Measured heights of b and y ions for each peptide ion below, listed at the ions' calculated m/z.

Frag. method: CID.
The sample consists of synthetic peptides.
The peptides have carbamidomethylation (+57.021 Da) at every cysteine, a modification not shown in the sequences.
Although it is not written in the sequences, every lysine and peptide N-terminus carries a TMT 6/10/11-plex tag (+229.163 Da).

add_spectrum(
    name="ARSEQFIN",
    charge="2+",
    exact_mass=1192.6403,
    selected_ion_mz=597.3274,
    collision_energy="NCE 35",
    mz=[246.145, 301.207, 337.195, 393.213, 401.224, 457.308, 474.759, 521.272, 531.301, 544.340, 673.383, 801.442, 893.448, 948.510, 1061.594],
    RelativeIntensity=[30, 20, 60, 50, 130, 40, 629, 20, 999, 30, 80, 80, 10, 210, 80],
    ion=["y2", "b1", "b4^2+", "y3", "b5^2+", "b2", "b6^2+", "y4", "b7^2+", "b3", "b4", "b5", "y7", "b6", "b7"]
)

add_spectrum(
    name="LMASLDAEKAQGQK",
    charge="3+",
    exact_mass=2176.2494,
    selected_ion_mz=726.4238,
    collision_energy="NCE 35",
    mz=[343.254, 376.276, 474.295, 504.334, 545.332, 559.358, 561.356, 623.880, 632.364, 659.398, 689.414, 709.410, 716.912, 745.448, 760.451, 773.454, 808.958, 816.970, 837.468, 852.488, 860.475, 901.498, 918.008, 931.512, 1060.555, 1117.709],
    RelativeIntensity=[80, 100, 90, 30, 70, 230, 130, 40, 50, 999, 100, 190, 60, 120, 110, 50, 180, 130, 50, 170, 360, 90, 300, 30, 60, 20],
    ion=["b1", "y1", "b2", "y2", "b3", "y6^2+", "y3", "y7^2+", "b4", "y8^2+", "y4", "b9^2+", "y9^2+", "b5", "y5", "y10^2+", "b11^2+", "y11^2+", "b12^2+", "y12^2+", "b6", "b13^2+", "y13^2+", "b7", "b8", "y6"]
)

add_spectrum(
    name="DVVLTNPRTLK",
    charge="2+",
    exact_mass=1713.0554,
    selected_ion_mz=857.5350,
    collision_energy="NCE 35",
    mz=[345.197, 376.276, 422.284, 444.266, 489.360, 529.830, 543.334, 562.835, 586.372, 590.407, 613.359, 635.906, 656.418, 669.901, 685.440, 746.509, 757.466, 871.509, 957.604, 1058.652, 1124.662, 1171.736, 1270.804, 1338.794, 1369.873],
    RelativeIntensity=[180, 80, 20, 140, 30, 20, 220, 20, 20, 50, 20, 30, 170, 30, 999, 20, 90, 100, 100, 170, 20, 180, 120, 40, 90],
    ion=["b1", "y1", "y5^2+", "b2", "y2", "y7^2+", "b3", "b8^2+", "y8^2+", "y3", "b9^2+", "y9^2+", "b4", "b10^2+", "y10^2+", "y4", "b5", "b6", "y6", "y7", "b8", "y8", "y9", "b10", "y10"]
)

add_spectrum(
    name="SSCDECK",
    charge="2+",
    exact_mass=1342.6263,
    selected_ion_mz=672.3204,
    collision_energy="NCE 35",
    mz=[317.202, 376.276, 404.234, 470.707, 514.223, 536.306, 564.265, 665.349, 679.292, 780.376, 808.334, 940.407, 968.365, 1027.439],
    RelativeIntensity=[420, 300, 90, 10, 70, 709, 170, 719, 999, 260, 400, 200, 140, 350],
    ion=["b1", "y1", "b2", "y5^2+", "y6^2+", "y2", "b3", "y3", "b4", "y4", "b5", "y5", "b6", "y6"]
)

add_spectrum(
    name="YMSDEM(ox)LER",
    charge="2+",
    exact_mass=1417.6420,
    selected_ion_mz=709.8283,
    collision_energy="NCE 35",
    mz=[304.162, 393.234, 417.246, 524.274, 564.281, 611.306, 693.324, 726.333, 808.351, 855.376, 895.383, 1002.411, 1026.423, 1115.495, 1244.538],
    RelativeIntensity=[10, 190, 30, 110, 90, 120, 440, 999, 50, 280, 60, 110, 90, 60, 150],
    ion=["y2", "b1", "y3", "b2", "y4", "b3", "y5", "b4", "y6", "b5", "y7", "b6", "y8", "b7", "b8"]
)

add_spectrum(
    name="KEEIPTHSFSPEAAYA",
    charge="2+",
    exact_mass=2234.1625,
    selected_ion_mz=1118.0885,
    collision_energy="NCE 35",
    mz=[587.428, 621.288, 639.293, 690.898, 708.320, 716.471, 764.432, 807.948, 845.513, 855.388, 856.475, 920.996, 942.420, 956.514, 958.597, 992.033, 1055.650, 1073.565, 1079.479, 1156.698, 1277.580, 1293.757, 1380.789, 1390.664, 1519.706, 1527.857, 1614.889, 1648.749],
    RelativeIntensity=[60, 90, 30, 100, 20, 100, 90, 300, 400, 20, 40, 310, 70, 589, 599, 999, 60, 709, 60, 110, 190, 200, 70, 40, 10, 100, 100, 10],
    ion=["b1", "y6", "y12^2+", "b8^2+", "y7", "b2", "b9^2+", "b10^2+", "b3", "y8", "b11^2+", "b12^2+", "y9", "b13^2+", "b4", "b14^2+", "b5", "b15^2+", "y10", "b6", "y12", "b7", "b8", "y13", "y14", "b9", "b10", "y15"]
)

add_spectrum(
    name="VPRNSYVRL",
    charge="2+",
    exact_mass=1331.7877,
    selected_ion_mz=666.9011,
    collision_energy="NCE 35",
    mz=[329.239, 473.769, 502.785, 523.303, 550.335, 582.393, 601.354, 637.367, 696.435, 751.410, 946.531, 1004.564, 1045.599],
    RelativeIntensity=[140, 10, 30, 50, 10, 30, 999, 130, 20, 40, 20, 60, 70],
    ion=["b1", "b6^2+", "y8^2+", "b7^2+", "y4", "b3", "b8^2+", "y5", "b4", "y6", "b6", "y8", "b7"]
)